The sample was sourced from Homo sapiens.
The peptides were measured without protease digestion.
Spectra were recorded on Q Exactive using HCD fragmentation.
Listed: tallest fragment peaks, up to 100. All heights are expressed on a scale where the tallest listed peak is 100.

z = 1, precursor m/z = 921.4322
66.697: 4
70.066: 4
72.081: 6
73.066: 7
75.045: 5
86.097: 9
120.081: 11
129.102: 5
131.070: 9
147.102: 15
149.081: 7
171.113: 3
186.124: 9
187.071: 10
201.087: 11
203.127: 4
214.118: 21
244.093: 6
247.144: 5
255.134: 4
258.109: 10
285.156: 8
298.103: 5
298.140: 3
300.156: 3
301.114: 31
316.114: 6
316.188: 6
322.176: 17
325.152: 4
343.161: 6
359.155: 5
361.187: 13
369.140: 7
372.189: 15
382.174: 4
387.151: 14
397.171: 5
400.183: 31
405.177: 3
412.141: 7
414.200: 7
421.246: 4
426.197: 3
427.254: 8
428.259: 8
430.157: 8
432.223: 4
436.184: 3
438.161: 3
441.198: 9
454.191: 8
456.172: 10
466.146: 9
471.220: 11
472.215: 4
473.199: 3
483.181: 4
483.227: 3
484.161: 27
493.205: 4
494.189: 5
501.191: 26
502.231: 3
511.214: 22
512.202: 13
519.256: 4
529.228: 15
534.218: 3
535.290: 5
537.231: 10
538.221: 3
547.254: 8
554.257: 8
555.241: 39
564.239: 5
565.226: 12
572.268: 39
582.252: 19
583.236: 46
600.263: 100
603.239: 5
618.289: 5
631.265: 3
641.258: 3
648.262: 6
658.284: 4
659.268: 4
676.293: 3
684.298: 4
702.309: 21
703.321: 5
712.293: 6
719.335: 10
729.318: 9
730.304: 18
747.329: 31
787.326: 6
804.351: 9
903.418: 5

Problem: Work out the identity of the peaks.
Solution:
322.176 y3
421.246 y4
535.290 y5
201.087 b2
258.109 b3
387.151 b4
501.191 b5
600.263 b6
747.329 b7
804.351 b8
369.140 b4-H2O
483.181 b5-H2O
484.161 b5-NH3
582.252 b6-H2O
583.236 b6-NH3
729.318 b7-H2O
730.304 b7-NH3
787.326 b8-NH3
359.155 a4
473.199 a5
572.268 a6
719.335 a7
903.418 precursor-H2O
298.103 internal EGE-H2O
301.114 internal GEN
316.114 internal EGE
325.152 internal ENV-H2O
343.161 internal ENV
361.187 internal NVF
400.183 internal GENV
430.157 internal EGEN
72.081 immonium V
120.081 immonium F

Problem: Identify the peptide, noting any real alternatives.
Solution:
- AEGENVFGV 99%

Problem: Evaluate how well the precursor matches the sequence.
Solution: Error in ppm: +1.0 (calculated m/z 921.4312).

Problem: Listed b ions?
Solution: b2, b3, b4, b5, b6, b7 and b8.

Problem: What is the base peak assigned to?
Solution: The ion at m/z 600.263 is b6, corresponding to the first 6 residues (AEGENV), charge 1+.